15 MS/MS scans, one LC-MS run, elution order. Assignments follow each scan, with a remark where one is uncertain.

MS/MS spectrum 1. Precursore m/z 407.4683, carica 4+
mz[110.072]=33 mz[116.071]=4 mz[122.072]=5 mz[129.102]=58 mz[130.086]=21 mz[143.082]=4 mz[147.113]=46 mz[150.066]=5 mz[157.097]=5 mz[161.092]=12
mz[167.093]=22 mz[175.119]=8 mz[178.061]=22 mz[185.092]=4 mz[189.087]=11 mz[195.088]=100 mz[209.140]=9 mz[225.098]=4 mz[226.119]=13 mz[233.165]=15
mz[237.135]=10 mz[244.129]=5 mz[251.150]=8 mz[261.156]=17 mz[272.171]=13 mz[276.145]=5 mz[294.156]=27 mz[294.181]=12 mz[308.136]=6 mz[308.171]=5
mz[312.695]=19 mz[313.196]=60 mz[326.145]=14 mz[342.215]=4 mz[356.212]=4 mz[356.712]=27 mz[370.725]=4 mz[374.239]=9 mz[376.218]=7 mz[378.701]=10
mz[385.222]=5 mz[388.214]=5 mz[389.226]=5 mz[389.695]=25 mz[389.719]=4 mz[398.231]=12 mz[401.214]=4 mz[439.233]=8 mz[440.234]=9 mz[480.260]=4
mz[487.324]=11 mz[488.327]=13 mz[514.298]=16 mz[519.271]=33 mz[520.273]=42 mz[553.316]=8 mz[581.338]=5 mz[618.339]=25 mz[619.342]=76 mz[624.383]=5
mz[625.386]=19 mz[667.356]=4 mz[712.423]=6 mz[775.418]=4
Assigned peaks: y1-H2O at 129.10, y1 at 147.11, Imm-H at 110.07, y1-NH3 at 130.09, b2 at 237.14, a2 at 209.14, y7 2+ at 388.21, b3 at 308.17, y9 2+ at 480.26, y7 at 775.42
Rank 1: HVAMTKPSPSHVHAK (highly likely, 90%)
Mods: none | Precursor error: -1.2 ppm | Source protein: S-adenosylmethionine decarboxylase (A0A0F7SXR5)

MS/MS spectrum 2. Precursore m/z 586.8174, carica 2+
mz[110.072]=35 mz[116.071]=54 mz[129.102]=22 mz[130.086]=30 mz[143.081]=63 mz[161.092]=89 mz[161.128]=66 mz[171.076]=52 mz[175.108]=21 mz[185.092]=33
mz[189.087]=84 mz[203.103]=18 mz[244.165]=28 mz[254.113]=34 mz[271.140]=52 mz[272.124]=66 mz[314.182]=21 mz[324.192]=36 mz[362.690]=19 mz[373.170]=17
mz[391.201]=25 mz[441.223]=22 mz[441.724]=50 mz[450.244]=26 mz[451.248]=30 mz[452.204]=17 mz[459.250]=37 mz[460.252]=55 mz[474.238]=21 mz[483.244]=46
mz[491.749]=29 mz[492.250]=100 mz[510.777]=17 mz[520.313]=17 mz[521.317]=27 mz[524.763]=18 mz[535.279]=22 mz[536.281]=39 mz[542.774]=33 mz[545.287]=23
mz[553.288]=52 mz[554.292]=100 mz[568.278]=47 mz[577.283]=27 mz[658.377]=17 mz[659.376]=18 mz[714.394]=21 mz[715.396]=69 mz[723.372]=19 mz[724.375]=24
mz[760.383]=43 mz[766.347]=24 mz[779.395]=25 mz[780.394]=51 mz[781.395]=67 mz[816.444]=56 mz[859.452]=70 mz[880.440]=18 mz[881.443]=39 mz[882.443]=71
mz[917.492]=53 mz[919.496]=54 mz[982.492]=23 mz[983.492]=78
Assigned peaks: y8 at 859.45, y7 at 760.38, y1-NH3 at 130.09, y1-H2O at 129.10, b2 at 314.18
Rank 1: AK[GG]VEAAENVK (about even, 60%) or anything else (about even, 40%)

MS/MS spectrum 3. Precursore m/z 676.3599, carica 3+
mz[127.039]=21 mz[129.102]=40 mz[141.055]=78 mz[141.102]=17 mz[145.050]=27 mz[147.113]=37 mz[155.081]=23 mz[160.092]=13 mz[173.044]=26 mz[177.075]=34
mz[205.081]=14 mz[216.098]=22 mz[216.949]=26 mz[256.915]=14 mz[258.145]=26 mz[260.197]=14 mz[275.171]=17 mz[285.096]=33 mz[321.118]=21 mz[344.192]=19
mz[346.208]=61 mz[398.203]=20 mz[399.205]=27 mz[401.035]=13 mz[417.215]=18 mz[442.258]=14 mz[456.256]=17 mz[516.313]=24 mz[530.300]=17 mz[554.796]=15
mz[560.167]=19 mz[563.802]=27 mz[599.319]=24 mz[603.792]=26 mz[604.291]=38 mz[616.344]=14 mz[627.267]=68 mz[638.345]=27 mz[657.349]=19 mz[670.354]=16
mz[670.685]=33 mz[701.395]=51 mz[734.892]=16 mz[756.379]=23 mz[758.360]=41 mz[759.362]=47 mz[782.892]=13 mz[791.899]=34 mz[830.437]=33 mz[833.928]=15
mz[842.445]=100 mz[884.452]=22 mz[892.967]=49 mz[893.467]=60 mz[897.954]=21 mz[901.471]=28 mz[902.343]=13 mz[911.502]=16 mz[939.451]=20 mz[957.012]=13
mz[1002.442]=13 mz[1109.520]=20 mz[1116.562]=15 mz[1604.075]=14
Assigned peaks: y16 2+ at 842.45, y3 at 346.21, y17 2+ 13C at 893.47, y7 at 701.40, y17 2+ at 892.97, y1-H2O at 129.10, y1 at 147.11, b14 2+ at 791.90, y8 at 830.44, p-NH3 3+ at 670.69, y9 at 901.47, b9 2+ at 563.80, y2-NH3 at 258.15, b10 2+ at 599.32, y5 at 516.31, b13 2+ at 756.38, int SQ at 216.10, y9-NH3 at 884.45, b2 at 344.19, y2 at 275.17, b7 2+ at 456.26, y14 2+ at 734.89, b7 at 911.50, p-H2O 3+ at 670.35, y16-NH3 2+ at 833.93, b9-H2O 2+ at 554.80, y11 at 1116.56, b14-H2O 2+ at 782.89
Rank 1: K[GG]TSQRPVSQAEGQAVAQK (almost certain, 99%)
Mods: a diglycine remnant of ubiquitin on K1 | Precursor error: +1.1 ppm | Source protein: Small gtpase-binding protein (A0A0F7SLW0)

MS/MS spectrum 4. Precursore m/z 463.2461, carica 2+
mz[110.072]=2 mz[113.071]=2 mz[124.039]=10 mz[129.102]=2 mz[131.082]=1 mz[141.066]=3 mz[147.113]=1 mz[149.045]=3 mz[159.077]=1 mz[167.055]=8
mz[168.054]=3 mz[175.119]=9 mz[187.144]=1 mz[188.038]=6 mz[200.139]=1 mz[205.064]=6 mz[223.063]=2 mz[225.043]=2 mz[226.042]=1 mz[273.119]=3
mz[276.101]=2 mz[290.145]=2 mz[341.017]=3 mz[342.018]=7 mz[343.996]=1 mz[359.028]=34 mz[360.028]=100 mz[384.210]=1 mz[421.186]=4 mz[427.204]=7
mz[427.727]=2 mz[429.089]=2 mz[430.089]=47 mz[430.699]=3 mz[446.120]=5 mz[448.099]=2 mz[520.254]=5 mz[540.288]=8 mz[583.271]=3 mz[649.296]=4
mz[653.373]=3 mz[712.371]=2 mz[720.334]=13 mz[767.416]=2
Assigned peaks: y1 at 175.12, y4 at 540.29, y3 at 427.20, b3 at 273.12, b2-H2O at 141.07, y5 at 653.37, y6 at 767.42, y2 at 290.15, y7 2+ at 427.73, Imm-H at 110.07, b2 at 159.08, a2 at 131.08, y6 2+ at 384.21
Rank 1: ASNLLHDR (highly likely, 90%)
Mods: none | Precursor error: -0.1 ppm | Source protein: Phosphoribosylformylglycinamidine synthase (A0A0F7SFA4)
Apparently also in the isolation window: GM[Oxidation]AEVMDR (2+), giving b2 at 205.06, b3 at 276.10, y3 at 421.19, y4 at 520.25, y5 at 649.30, y6 at 720.33

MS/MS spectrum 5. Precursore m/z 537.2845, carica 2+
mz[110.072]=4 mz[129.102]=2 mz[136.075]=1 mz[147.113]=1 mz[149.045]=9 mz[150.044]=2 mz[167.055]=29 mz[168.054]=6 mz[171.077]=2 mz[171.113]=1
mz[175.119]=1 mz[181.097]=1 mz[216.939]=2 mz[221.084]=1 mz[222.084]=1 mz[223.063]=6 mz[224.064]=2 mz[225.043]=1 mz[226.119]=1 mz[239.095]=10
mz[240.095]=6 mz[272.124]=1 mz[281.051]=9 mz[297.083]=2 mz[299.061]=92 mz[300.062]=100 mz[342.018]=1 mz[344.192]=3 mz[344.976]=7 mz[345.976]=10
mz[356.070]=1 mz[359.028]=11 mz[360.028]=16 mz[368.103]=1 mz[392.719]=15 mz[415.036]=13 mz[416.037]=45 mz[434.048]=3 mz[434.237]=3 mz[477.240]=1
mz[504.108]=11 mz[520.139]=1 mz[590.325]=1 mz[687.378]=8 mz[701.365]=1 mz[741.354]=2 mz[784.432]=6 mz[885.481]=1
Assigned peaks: y7 2+ at 392.72, y6 at 687.38, y7 at 784.43, y6 2+ at 344.19, y8-H2O 2+ at 434.24, b2-H2O at 171.08, y4 at 477.24, y1 at 175.12, b3-H2O at 272.12, y5 at 590.33, y8 at 885.48
Rank 1: TSTPPISSQR (highly likely, 90%)
Mods: none | Precursor error: +2.9 ppm | Source protein: FAD synthase (A0A0F7SRP8)

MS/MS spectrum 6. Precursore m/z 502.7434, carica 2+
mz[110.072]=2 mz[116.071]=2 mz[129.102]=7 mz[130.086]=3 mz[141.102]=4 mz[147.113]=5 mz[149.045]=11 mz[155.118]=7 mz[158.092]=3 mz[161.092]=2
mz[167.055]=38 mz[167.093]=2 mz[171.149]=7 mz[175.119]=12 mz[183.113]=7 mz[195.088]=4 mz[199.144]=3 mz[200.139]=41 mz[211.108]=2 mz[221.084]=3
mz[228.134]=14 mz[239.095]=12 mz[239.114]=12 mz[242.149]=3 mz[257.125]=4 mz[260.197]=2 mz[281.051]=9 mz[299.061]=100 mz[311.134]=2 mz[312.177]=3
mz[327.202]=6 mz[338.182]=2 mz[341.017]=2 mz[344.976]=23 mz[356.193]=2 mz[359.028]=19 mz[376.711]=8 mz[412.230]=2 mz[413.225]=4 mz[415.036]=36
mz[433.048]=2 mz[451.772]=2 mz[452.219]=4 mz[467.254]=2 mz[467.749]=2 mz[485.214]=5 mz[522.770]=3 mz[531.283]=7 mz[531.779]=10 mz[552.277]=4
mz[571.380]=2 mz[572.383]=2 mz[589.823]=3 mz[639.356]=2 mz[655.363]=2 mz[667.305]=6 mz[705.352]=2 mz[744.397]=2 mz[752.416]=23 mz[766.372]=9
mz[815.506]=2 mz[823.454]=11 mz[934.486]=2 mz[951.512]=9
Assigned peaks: b2 at 239.11, y1 at 175.12, y6 at 766.37, y5 at 667.31, y7 2+ at 452.22, b5 at 552.28, y1-NH3 at 158.09, Imm-H at 110.07, b3 at 338.18
Rank 1: THVDVYDR (highly likely, 90%)
Mods: none | Precursor error: -0.1 ppm | Source protein: Uncharacterized protein (A0A0F7SI29)

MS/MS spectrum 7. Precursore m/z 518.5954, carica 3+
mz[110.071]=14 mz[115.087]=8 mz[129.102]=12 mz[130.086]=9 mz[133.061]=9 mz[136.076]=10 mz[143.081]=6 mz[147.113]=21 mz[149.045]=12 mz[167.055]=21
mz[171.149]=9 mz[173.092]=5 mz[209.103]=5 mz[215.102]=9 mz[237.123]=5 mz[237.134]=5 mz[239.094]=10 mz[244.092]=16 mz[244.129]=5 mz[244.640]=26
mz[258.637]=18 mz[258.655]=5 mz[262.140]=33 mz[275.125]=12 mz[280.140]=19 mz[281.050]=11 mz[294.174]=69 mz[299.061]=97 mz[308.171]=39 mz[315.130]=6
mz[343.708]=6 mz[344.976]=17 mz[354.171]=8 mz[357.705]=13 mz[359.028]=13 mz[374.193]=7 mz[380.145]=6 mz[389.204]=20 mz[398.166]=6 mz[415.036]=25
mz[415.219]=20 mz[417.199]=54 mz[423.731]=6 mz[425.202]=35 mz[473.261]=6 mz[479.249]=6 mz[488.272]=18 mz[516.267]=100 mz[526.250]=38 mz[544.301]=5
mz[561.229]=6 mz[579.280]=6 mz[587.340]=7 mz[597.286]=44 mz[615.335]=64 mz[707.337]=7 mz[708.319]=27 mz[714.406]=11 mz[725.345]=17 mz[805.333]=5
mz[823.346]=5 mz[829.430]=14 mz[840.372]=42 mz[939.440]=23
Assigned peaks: b5 at 516.27, b6 at 615.34, b4 at 417.20, y5 at 597.29, y7 at 840.37, b6 2+ at 308.17, y4 at 526.25, y3 at 425.20, y2 at 262.14, y6-NH3 at 708.32, y8 at 939.44, y1 at 147.11, b8 2+ at 415.22, a4 at 389.20, b3 at 280.14, b5 2+ at 258.64, a5 at 488.27, y6 at 725.35, int DQ at 244.09, Imm-H at 110.07, b8 at 829.43, b7 2+ at 357.71, y1-H2O at 129.10, int HH at 275.13, b7 at 714.41, Imm-Y at 136.08, int VD at 215.10, y1-NH3 at 130.09, y6-H2O 2+ at 354.17, a2 at 115.09, a6 at 587.34, int HHV at 374.19, y6-H2O at 707.34, int TYD at 380.15, b9 2+ at 479.25, int HHVV at 473.26, y5-H2O at 579.28, int DQA at 315.13, b2 at 143.08, int HV at 237.13, y2-H2O at 244.13, y7-NH3 at 823.35, int AT at 173.09, b4 2+ at 209.10
Rank 1: AAHHVVVDQATYDK (almost certain, 99%)
Mods: none | Precursor error: +0.6 ppm | Source protein: 40S ribosomal protein S25 (A0A0F7STQ1)

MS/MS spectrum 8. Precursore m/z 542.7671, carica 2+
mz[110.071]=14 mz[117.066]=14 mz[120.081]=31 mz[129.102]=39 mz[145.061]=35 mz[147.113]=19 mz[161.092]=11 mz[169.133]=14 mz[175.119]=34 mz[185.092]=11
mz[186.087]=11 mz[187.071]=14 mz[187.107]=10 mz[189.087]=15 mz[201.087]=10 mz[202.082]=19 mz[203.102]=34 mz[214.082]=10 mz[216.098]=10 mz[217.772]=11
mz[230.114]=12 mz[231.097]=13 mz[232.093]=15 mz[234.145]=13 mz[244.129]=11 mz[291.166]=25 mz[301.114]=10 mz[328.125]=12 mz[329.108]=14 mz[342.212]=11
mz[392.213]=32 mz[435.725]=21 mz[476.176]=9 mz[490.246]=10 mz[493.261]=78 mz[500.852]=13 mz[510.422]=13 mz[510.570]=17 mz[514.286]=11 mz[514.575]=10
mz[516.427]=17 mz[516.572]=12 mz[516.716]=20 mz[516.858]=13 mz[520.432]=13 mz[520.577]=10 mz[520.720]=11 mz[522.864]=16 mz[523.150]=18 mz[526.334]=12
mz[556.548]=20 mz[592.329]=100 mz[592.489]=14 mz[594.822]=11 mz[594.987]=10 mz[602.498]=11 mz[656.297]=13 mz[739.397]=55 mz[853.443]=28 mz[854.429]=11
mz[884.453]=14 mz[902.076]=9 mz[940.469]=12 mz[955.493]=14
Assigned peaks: y6 at 592.33, y5 at 493.26, y7 at 739.40, y1-H2O at 129.10, b2 at 145.06, int TT at 203.10, y4 at 392.21, Imm-F at 120.08, y8 at 853.44, y3 at 291.17, int SN at 202.08, y1 at 147.11, b3 at 232.09, a2 at 117.07, b4-NH3 at 329.11, y2 at 234.15, y9 at 940.47, b4-H2O at 328.13, int TT-H2O at 185.09, y10-H2O 2+ at 490.25, b3-H2O at 214.08, b5-NH3 at 476.18
Rank 1: SGSNFVTTGSK (almost certain, 99%)
Mods: none | Precursor error: -0.0 ppm | Source protein: Predicted proline-serine-threonine phosphatase-interacting protein (PSTPIP) (A0A0F7SXV0)

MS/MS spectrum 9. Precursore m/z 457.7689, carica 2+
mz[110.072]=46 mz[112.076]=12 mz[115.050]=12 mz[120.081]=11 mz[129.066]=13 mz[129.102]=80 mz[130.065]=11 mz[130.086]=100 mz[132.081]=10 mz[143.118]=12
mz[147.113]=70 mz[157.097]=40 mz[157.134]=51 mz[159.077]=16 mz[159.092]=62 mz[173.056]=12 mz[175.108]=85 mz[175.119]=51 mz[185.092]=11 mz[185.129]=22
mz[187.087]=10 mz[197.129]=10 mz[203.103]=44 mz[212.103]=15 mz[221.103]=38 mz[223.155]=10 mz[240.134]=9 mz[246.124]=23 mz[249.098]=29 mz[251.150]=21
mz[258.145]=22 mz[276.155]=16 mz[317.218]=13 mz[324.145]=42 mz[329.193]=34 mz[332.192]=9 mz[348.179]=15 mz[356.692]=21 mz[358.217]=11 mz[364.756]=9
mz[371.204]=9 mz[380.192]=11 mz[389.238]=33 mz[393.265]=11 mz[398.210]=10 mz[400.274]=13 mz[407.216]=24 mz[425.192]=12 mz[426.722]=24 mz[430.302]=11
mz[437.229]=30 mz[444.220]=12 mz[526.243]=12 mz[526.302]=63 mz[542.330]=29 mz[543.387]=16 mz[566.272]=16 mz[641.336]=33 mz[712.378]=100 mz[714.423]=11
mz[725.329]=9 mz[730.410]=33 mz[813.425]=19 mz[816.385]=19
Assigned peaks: y1-NH3 at 130.09, y1-H2O at 129.10, y1 at 147.11, a2 at 157.13, y7 at 730.41, y5 at 542.33, y2-NH3 at 258.15, b2 at 185.13, y3 at 332.19
Rank 1: ALSTPIGQK (highly likely, 95%)
Mods: none | Precursor error: -0.0 ppm | Source protein: RNA recognition motif domain (A0A0F7SIF5)
Apparently also in the isolation window: TTWHIEK (2+), giving b2 at 203.10, y2 at 276.16, y3 at 389.24, b4 at 526.24, y4 at 526.30, y5 at 712.38, y6 at 813.43

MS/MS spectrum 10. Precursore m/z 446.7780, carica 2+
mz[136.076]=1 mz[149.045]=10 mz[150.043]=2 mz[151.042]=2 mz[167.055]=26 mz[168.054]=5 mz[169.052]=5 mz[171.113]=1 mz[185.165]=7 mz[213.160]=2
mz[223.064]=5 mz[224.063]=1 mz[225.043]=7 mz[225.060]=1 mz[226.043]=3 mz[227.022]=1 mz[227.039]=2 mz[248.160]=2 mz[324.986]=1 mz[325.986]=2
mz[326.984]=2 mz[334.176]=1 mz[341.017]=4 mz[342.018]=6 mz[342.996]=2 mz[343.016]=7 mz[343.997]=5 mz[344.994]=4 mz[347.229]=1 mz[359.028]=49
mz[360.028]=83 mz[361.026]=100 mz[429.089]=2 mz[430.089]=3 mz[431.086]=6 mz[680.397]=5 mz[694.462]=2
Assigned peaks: a2 at 185.17, y6 at 680.40, b2 at 213.16, y2 at 248.16, y3 at 347.23, Imm-Y at 136.08
Rank 1: LVYGIVTK (highly likely, 90%)
Mods: none | Precursor error: -1.7 ppm | Source protein: CBS domain (A0A0F7SGK8)

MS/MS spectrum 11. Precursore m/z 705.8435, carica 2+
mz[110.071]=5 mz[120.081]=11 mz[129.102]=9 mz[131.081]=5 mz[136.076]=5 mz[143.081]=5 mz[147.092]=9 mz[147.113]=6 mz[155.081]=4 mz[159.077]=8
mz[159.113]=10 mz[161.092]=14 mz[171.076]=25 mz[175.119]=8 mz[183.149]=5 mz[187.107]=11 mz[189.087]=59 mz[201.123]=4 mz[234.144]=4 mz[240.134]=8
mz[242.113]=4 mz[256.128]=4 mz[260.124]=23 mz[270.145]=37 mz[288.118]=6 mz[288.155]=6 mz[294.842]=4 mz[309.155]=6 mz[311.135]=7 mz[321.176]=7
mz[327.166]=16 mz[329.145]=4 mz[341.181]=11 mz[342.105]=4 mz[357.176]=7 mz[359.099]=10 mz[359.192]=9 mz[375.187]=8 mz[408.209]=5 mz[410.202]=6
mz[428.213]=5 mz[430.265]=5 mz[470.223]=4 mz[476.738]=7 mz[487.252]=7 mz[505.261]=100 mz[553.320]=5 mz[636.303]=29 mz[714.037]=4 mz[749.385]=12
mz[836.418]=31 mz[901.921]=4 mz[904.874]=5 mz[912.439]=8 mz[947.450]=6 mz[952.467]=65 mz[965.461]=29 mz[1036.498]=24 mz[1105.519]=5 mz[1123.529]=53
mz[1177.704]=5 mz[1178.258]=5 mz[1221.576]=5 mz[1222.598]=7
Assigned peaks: y5 at 505.26, b2 at 189.09, y11 at 1123.53, b3-H2O at 270.15, y8 at 836.42, y6 at 636.30, y9 at 965.46, b2-H2O at 171.08, y10 at 1036.50, a2 at 161.09, y7 at 749.39, int SV at 187.11, int SV-CO at 159.11, y1-H2O at 129.10, b4 at 375.19, int SA at 159.08, y3 at 321.18, y12 at 1222.60, y5-H2O at 487.25, b4-H2O at 357.18, y8-NH3 2+ at 410.20, y1 at 147.11, b3 at 288.16, y9-H2O at 947.45, int SAE at 288.12, y4 at 408.21, b5-H2O at 428.21, int SA-CO at 131.08, y11-H2O at 1105.52, int SL at 201.12, y2 at 234.14
Rank 1: TSVSAESLMPSSSK (almost certain, 99%)
Mods: none | Precursor error: +1.2 ppm | Source protein: cAMP-dependent protein kinase regulatory subunit (A0A0F7STA5)

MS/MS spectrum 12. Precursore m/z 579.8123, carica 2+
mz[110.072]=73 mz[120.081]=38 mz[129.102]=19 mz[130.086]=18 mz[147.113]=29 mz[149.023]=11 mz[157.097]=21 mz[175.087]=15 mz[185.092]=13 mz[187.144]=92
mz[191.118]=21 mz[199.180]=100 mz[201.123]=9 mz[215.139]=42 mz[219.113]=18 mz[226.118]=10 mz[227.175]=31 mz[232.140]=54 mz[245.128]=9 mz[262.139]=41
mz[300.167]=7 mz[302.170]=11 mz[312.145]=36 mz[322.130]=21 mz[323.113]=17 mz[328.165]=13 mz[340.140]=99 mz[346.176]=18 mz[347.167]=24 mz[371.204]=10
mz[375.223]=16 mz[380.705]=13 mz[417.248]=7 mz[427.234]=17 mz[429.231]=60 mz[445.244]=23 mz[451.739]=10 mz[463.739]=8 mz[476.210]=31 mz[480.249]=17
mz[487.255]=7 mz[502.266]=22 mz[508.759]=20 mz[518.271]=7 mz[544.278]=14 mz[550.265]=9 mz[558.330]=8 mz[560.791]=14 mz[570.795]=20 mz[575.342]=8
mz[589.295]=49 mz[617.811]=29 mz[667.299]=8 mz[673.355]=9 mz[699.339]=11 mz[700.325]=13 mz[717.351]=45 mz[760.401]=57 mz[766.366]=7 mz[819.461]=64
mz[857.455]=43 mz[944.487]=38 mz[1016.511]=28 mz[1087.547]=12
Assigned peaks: a2 at 187.14, y8 2+ at 429.23, y7 at 760.40, y8 at 857.46, b2 at 215.14, y9 at 944.49, y1 at 147.11, y1-H2O at 129.10, y1-NH3 at 130.09, y7 2+ at 380.71, b3 at 302.17, y5 at 550.27, y9-H2O 2+ at 463.74
Rank 1: TLSPPINMTGK (almost certain, 99%)
Mods: none | Precursor error: -1.2 ppm | Source protein: Uncharacterized protein (A0A0F7SJX8)

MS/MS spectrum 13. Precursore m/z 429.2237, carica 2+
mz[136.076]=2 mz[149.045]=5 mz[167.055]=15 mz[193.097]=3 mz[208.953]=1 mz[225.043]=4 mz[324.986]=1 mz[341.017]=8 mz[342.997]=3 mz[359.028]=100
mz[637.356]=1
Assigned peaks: a2 at 193.10, Imm-Y at 136.08, y5 at 637.36
Rank 1: GYELTFK (about even, 60%) or anything else (about even, 40%)

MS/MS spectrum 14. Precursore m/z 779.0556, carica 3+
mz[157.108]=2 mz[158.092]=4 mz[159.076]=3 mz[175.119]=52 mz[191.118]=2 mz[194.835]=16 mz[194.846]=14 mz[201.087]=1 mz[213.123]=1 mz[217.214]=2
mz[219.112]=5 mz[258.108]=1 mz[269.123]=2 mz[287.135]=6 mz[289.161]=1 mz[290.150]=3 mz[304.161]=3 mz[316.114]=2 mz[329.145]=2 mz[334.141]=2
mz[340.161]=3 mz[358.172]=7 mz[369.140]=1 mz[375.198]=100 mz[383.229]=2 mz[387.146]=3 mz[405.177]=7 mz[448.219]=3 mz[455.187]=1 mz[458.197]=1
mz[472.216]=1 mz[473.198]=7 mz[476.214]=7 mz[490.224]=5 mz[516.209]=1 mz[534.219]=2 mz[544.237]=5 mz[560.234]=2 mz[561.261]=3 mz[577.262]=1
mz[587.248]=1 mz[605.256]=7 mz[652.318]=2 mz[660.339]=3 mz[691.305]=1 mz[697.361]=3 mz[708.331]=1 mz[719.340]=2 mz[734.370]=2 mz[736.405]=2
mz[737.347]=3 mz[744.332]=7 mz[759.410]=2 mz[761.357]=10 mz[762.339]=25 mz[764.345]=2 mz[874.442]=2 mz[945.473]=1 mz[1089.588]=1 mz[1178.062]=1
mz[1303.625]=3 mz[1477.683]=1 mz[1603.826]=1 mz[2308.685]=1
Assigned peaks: y1 at 175.12, y1-NH3 at 158.09, y12 at 1303.63, y5 at 660.34, b2 at 159.08, int AFA at 290.15, y12 2+ at 652.32, y7 at 874.44, int PTLA at 383.23, y1-H2O at 157.11, y6 at 759.41, y3 at 289.16, y8 at 945.47, y14 at 1477.68
Rank 1: SAVPTLAFASSPSSSADVEK[GG]GGR (highly likely, 90%)
Mods: a diglycine remnant of ubiquitin on K20 | Precursor error: -0.1 ppm | Source protein: Putative fluoride ion transporter CrcB (A0A0F7STM8)

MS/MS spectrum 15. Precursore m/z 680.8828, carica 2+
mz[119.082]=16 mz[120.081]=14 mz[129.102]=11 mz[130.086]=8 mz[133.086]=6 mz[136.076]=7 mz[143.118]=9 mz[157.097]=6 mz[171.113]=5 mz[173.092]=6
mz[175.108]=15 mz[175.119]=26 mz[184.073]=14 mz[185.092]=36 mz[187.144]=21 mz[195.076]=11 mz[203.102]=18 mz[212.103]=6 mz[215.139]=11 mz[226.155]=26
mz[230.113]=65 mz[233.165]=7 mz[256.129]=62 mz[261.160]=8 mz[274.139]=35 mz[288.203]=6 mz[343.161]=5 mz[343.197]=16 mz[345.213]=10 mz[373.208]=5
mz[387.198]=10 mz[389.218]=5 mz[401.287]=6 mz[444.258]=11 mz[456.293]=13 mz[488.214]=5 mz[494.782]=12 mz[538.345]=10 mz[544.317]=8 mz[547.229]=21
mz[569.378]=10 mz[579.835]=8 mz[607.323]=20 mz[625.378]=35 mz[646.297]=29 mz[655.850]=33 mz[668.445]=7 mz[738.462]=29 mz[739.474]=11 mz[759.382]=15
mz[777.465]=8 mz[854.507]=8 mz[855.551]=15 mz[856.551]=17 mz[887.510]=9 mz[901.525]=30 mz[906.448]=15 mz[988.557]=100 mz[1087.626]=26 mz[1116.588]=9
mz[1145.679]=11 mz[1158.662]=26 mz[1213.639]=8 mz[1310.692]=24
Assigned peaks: y8 at 988.56, b3-H2O at 256.13, b2-H2O at 185.09, b3 at 274.14, y5 at 625.38, y7 at 901.53, y6 at 738.46, y10 at 1158.66, y9 at 1087.63, y1 at 175.12, b2 at 203.10, a2 at 175.11, y8 2+ at 494.78, a4 at 345.21, y4 at 538.35, int AV-CO at 143.12, y10 2+ at 579.84, y9 2+ at 544.32, Imm-Y at 136.08, y2 at 288.20, int TA at 173.09, y3 at 401.29, b4 at 373.21, int AV at 171.11
Rank 1: TTAVSYISHLLR (almost certain, 99%)
Mods: none | Precursor error: -0.0 ppm | Source protein: Midasin (A0A0F7SRI6)
Apparently also in the isolation window: TQIYPKPPPLFIVC[Carbamidomethyl]PDR (3+), giving b2 at 230.11, b3 at 343.20, y3 at 387.20, y4 at 547.23, y5 at 646.30, y6 at 759.38, y7 at 906.45, y9 at 1116.59, y10 at 1213.64, y11 at 1310.69

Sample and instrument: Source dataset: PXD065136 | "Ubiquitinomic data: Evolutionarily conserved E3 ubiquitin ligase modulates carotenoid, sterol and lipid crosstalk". Sample source (organism): Phaffia rhodozyma. Recorded for this sample: strain: CBS 6938; material: cells; time: 12 h culture; extract: K-ε-GG ubiquitin remnant peptide enrichment. Peptides were produced with trypsin as the protease. Instrument: Q Exactive HF-X; fragmentation: HCD.